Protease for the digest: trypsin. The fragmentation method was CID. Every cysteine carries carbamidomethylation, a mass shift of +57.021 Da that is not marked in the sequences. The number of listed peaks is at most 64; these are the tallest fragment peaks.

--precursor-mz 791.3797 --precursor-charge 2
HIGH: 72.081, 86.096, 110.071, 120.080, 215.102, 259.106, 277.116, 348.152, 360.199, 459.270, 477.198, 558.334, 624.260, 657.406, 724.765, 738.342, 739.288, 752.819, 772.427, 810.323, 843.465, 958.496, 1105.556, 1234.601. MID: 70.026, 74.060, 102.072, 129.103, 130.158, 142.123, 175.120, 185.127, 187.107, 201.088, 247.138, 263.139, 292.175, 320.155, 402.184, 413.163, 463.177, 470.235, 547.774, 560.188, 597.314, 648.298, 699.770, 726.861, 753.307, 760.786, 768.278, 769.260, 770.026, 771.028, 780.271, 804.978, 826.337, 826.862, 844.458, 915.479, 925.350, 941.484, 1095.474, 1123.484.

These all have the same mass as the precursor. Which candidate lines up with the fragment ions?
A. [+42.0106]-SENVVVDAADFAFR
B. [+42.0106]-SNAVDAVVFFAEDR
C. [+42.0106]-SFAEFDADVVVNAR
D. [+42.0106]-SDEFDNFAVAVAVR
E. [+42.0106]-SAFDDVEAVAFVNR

Answer: C
Count of matched b and y ions: 2 for A, 2 for B, 19 for C, 2 for D and 6 for E.

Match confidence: confident
What each peak is:
- b3, 348.152
- y4, 459.270
- b4, 477.198
- b2-H2O, 259.106
- y3, 360.199
- b2, 277.116
- Imm-F, 120.080
- y10, 1105.556
- y9, 958.496
- y5, 558.334
- y7, 772.427
- Imm-V, 72.081
- y11, 1234.601
- internal-DV, 215.102
- y6, 657.406
- y8, 843.465
- b5, 624.260
- b7, 810.323
- b6, 739.288
- y13^2, 726.861
- y9-NH3, 941.484
- internal-AE, 201.088
- b8, 925.350
- internal-DV-CO, 187.107
- b10, 1123.484
- internal-AEFD, 463.177
- a3, 320.155
- y1, 175.120